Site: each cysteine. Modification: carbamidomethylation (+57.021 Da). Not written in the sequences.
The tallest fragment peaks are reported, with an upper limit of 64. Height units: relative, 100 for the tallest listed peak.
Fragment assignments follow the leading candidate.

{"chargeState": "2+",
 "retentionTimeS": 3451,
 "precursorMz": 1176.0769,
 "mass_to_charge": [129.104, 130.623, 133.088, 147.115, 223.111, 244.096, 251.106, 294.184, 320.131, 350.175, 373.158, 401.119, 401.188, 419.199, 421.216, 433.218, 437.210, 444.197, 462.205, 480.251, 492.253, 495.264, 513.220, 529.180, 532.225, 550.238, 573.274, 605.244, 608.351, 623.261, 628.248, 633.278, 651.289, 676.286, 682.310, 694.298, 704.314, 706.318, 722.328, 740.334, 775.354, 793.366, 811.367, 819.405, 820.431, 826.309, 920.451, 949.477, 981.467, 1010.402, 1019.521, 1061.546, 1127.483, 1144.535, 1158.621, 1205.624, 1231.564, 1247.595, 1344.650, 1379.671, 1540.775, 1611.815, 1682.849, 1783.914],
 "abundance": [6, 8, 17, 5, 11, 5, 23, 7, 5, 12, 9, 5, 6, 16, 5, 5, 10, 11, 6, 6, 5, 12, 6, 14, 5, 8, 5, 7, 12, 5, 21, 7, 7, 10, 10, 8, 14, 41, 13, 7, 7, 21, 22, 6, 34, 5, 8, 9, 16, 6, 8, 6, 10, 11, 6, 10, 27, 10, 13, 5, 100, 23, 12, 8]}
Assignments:
147.115	y1
294.184	y2
480.251	y4
682.310	y6
981.467	y9
1144.535	y10
1231.564	y11
1344.650	y12
1611.815	y15
1682.849	y16
1783.914	y17
251.106	b2
350.175	b3
437.210	b4
740.334	b7
811.367	b8
1540.775	b15
129.104	y1-H2O
419.199	b4-H2O
550.238	b5-H2O
651.289	b6-H2O
722.328	b7-H2O
793.366	b8-H2O
223.111	a2
320.131	internal-SMT
421.216	internal-ISYG
Best hit: SYVSMTAAPVISYGIESDADFK [very high]
Modifications: none
Calculated mass: 2350.1039 Da
Share of listed intensity explained: 52%
Bond coverage: 16 of 21
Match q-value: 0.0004
Protein: UDP-N-acetylmuramoyl-L-alanyl-D-glutamate--2,6-diaminopimelate ligase (murE, A0A7Z8CWH6)
Species: Carnobacterium divergens
Precursor neutral mass: 2350.139 Da
Stretches of unproven order: S1-Y2, P9-V10, G14-I15, S17-D18, A19-D20

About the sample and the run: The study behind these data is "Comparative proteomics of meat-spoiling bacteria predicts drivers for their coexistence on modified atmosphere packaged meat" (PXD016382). Experimental condition: material: bacterial cells; medium: meat simulation medium; time: exponential growth phase. Digestion protease: trypsin. For these measurements the instrument was Q Exactive HF-X and fragmentation was done by HCD.